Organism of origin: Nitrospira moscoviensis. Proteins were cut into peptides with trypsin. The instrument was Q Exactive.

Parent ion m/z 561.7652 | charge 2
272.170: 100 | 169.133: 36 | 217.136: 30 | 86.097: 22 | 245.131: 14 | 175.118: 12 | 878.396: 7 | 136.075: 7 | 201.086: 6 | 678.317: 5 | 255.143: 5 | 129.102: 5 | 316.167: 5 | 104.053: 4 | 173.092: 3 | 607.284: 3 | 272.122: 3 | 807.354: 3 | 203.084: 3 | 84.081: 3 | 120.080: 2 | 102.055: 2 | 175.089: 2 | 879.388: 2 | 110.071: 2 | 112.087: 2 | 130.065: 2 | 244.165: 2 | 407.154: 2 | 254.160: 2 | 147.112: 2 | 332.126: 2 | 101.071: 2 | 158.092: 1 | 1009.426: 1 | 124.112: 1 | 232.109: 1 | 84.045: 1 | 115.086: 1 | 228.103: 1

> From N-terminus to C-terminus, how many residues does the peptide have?
Peptide length = 10 residues.

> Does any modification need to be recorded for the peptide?
Negative.

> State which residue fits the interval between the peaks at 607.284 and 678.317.
The spacing of 71.033 matches alanine (A), whose residue mass is 71.037.

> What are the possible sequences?
LMAEAGYDPR, 99%

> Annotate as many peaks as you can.
y2 at 272.170, a2 at 217.136, immonium L/I at 86.097, b2 at 245.131, y1 at 175.118, y8 at 878.396, immonium Y at 136.075, int AE at 201.086, y6 at 678.317, y2-17 at 255.143, b3 at 316.167, immonium M at 104.053, int AE-28 at 173.092, y5 at 607.284, int AEA at 272.122, y7 at 807.354, int MA at 203.084, immonium E at 102.055, int MA-28 at 175.089, immonium R-17 at 112.087, int AGYD at 407.154, y2-18 at 254.160, int MAE at 332.126, y1-17 at 158.092, immonium E-18 at 84.045

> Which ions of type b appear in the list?
b2 and b3.

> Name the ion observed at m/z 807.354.
m/z 807.354 represents y7, namely the last 7 residues (EAGYDPR), charge 1+.

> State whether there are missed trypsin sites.
Missed sites: 0.

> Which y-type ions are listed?
y1, y2, y5, y6, y7 and y8.